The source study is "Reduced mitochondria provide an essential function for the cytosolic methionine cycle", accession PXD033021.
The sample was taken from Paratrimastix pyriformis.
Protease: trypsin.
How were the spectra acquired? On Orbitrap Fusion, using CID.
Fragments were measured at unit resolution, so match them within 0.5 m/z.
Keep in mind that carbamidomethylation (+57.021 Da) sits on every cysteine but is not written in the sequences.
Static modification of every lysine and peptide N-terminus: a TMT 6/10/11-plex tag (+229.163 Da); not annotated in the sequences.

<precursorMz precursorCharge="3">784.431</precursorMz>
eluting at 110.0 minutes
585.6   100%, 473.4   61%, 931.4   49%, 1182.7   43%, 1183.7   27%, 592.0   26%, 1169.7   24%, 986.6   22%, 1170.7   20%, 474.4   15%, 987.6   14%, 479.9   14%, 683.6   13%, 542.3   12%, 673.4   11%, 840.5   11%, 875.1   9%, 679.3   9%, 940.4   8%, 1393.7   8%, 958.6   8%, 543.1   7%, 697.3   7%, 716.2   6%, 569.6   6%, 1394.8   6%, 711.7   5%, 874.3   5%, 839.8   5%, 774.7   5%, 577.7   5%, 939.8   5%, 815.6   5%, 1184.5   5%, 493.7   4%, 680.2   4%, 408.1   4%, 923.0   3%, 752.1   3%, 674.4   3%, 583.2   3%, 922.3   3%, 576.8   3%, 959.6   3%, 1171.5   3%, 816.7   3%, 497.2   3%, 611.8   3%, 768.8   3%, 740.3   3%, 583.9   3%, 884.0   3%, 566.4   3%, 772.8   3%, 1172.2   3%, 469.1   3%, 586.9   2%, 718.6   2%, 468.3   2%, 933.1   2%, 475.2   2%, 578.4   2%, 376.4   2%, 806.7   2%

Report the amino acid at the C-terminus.
K, lysine.

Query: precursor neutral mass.
From (m/z − 1.00728) × 3 we get 2350.271 Da.

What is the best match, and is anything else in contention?
SVNADVGNPVPNPGMSIPK (confidence 99%)

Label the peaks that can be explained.
y1 at 376.4, y2 at 473.4, y4 at 673.4, y7 at 958.6, y7++ at 479.9, y9 at 1169.7, y9++ at 585.6, y11++ at 683.6, b6 at 815.6, b8 at 986.6, b9++ at 542.3, b10 at 1182.7, b10++ at 592.0, b12 at 1393.7, b17-H2O++ at 931.4, y2 iso1 at 474.4, y4 iso1 at 674.4, b6 iso1 at 816.7, b8 iso1 at 987.6, y9 iso1 at 1170.7, b10 iso1 at 1183.7, b12 iso1 at 1394.8

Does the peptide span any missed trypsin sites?
No site was missed.

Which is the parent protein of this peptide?
Solute carrier family 35 member F6 (PAPYR_10365, A0ABQ8U679), residues 76 to 94.

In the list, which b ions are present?
b6, b8, b9, b10 and b12.